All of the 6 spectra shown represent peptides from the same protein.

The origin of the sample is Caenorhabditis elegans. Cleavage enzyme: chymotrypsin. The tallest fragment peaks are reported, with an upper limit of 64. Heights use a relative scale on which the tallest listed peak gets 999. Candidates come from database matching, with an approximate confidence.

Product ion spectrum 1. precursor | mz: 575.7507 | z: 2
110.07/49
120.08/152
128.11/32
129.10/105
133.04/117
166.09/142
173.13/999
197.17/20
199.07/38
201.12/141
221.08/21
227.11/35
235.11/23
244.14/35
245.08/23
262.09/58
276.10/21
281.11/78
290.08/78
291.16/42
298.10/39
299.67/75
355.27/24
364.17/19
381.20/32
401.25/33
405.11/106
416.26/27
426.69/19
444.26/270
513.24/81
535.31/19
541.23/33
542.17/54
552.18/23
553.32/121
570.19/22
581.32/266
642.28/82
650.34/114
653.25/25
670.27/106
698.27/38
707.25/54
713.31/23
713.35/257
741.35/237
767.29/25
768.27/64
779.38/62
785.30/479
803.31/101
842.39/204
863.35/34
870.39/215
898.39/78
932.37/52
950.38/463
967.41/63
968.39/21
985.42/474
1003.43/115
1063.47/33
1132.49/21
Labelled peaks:
y1: 166.09
y2: 281.11
y4: 570.19
y5: 707.25
y6: 863.35
y7: 950.38
y8: 1063.47
b2: 201.12
b4: 444.26
b5: 581.32
b5^2: 291.16
b6: 741.35
b7: 870.39
b8: 985.42
y4-18: 552.18
y7-18: 932.37
b7-18^2: 426.69
b8-18: 967.41
b8-17: 968.39
a2: 173.13
a4: 416.26
a5: 553.32
a6: 713.35
a7: 842.39
int SR: 244.14
int ED: 245.08
int C[Carbamidomethyl]E-28: 262.09
int C[Carbamidomethyl]E: 290.08
int HC[Carbamidomethyl]: 298.10
int SRH: 381.20
int C[Carbamidomethyl]ED: 405.11
int SRHC[Carbamidomethyl]: 541.23
int HC[Carbamidomethyl]ED: 542.17
imm. H: 110.07
imm. F: 120.08
imm. C(cam): 133.04
Possible peptides:
1) SISRHC[Carbamidomethyl]EDF	confident

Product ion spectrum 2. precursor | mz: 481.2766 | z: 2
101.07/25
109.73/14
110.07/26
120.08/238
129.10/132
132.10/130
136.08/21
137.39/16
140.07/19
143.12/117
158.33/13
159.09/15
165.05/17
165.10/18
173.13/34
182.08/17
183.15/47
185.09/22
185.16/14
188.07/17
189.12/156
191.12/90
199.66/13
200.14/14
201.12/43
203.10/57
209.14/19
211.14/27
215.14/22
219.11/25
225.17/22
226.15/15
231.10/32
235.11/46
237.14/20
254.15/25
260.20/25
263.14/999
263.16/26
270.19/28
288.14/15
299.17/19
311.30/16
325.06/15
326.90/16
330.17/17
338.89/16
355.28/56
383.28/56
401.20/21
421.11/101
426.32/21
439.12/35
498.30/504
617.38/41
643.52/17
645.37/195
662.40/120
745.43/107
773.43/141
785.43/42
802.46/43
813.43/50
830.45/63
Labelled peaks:
y1: 132.10
y2: 189.12
b2: 270.19
b3: 383.28
b4: 498.30
b5: 645.37
b6: 773.43
b7: 830.45
y3-18: 299.17
b7-17: 813.43
a3: 355.28
a5: 617.38
a6: 745.43
a7: 802.46
imm. Q: 101.07
imm. F: 120.08
Possible peptides:
1) RLIDFQGL	confident

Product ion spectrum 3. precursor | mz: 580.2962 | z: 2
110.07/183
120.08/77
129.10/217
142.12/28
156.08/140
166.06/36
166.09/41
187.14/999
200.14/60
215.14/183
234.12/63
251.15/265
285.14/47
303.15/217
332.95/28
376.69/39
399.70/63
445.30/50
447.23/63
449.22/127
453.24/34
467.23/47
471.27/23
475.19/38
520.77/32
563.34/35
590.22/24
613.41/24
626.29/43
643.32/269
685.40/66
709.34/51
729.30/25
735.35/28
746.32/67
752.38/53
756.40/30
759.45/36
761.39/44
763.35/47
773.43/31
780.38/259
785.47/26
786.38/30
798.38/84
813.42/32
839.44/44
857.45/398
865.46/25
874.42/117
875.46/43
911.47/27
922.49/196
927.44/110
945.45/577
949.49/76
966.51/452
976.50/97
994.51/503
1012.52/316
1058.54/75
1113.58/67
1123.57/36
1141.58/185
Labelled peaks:
y1: 166.09
y2: 303.15
y4: 475.19
y5: 590.22
y6: 746.32
y7: 874.42
y8: 945.45
y9: 1058.54
b2: 215.14
b6: 685.40
b8: 857.45
b9: 994.51
y2-18: 285.14
y6-17: 729.30
y8-18: 927.44
y9-18^2: 520.77
b8-18: 839.44
b9-18: 976.50
a2: 187.14
a9: 966.51
int AK: 200.14
int AKRD: 471.27
imm. H: 110.07
imm. F: 120.08
Possible peptides:
1) TIAKRDGDHF	confident

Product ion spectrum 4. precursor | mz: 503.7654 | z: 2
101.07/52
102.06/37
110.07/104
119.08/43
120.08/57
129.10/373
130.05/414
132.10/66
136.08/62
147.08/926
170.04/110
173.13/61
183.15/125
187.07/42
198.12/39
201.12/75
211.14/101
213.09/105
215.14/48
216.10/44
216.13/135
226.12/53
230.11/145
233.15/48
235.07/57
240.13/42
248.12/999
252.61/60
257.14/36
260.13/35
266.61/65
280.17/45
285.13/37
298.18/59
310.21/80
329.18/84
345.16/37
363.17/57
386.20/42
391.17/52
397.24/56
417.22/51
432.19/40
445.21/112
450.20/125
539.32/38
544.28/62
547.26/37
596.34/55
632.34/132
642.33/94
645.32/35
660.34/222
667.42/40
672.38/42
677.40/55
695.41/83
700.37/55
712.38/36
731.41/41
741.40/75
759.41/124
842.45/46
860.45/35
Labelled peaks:
y1: 147.08
y2: 248.12
b2: 216.13
b3: 363.17
b4: 450.20
b5: 547.26
b6: 660.34
b7: 759.41
b8: 860.45
y1-17: 130.05
y2-18: 230.11
y3-18: 329.18
y5-18: 539.32
b2-18: 198.12
b3-18: 345.16
b4-64: 386.20
b4-18: 432.19
b6-64: 596.34
b6-18: 642.33
b7-64: 695.41
b7-18: 741.40
b8-18: 842.45
a6: 632.34
a7: 731.41
int VT-28: 173.13
int PI-28: 183.15
int VT: 201.12
int PI: 211.14
int M[Oxidation]S: 235.07
int SPI-18: 280.17
int SPI: 298.18
int PIV: 310.21
int SPIV: 397.24
int M[Oxidation]SPI: 445.21
imm. Q: 101.07
Possible peptides:
1) SKM[Oxidation]SPIVTQ	confident

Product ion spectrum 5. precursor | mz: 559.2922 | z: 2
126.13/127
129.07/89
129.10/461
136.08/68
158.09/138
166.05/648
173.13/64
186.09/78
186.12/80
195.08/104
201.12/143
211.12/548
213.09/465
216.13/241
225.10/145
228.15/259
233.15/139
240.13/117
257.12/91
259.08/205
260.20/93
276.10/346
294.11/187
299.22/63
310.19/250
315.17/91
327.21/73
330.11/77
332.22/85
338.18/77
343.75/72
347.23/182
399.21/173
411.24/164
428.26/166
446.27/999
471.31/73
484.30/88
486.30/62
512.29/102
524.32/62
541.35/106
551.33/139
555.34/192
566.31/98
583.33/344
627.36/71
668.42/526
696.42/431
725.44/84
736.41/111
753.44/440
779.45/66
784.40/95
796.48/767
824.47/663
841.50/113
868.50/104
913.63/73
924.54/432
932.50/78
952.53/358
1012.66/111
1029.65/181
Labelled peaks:
y1: 166.05
y2: 294.11
y9: 932.50
b2: 186.09
b4: 399.21
b5: 512.29
b6: 583.33
b7: 696.42
b8: 753.44
b9: 824.47
b10: 952.53
y2-18: 276.10
y9-64: 868.50
b3-18: 225.10
b6-17: 566.31
b8-17: 736.41
a2: 158.09
a5: 484.30
a6: 555.34
a7: 668.42
a8: 725.44
a9: 796.48
a10: 924.54
int GAQ: 257.12
int GRI: 327.21
Possible peptides:
1) NAGRIAIGAQM[Oxidation]	confident

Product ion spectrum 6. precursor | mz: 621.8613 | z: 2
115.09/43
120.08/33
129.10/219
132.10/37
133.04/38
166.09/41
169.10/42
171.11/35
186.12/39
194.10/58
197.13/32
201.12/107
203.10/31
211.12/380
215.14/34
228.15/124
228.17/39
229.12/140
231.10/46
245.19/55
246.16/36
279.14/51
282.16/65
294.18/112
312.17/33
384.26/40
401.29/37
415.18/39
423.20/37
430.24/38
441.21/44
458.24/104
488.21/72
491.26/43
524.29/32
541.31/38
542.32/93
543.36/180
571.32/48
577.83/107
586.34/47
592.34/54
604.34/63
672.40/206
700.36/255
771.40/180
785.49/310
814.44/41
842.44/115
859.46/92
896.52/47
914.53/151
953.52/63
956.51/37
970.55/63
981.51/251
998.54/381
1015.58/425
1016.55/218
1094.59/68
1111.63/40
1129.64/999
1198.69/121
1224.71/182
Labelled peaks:
y1: 132.10
y2: 245.19
y3: 401.29
y5: 543.36
y6: 672.40
y7: 785.49
y8: 914.53
y9: 1015.58
y10^2: 586.34
b2: 228.15
b4: 458.24
b5: 571.32
b6: 700.36
b7: 771.40
b8: 842.44
b9: 998.54
b10: 1111.63
y3-17: 384.26
y8-18: 896.52
y10-17^2: 577.83
b2-17: 211.12
b3-17: 312.17
b4-17: 441.21
b9-17: 981.51
b9-17^2: 491.26
b10-17: 1094.59
a4: 430.24
a8: 814.44
a9: 970.55
int TE-28: 203.10
int TE: 231.10
Possible peptides:
1) ARTEIEAARLL	confident

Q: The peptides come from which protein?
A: Short/branched chain specific acyl-CoA dehydrogenase, mitochondrial (acdh-1, H2KZG6).

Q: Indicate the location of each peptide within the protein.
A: SISRHCEDF (30-38), SKMSPIVTQ (78-86), TIAKRDGDHF (181-190), NAGRIAIGAQM (282-292), RLIDFQGL (316-323), ARTEIEAARLL (330-340).

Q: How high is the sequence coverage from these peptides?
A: Of 427 residues, they cover 58 (14%).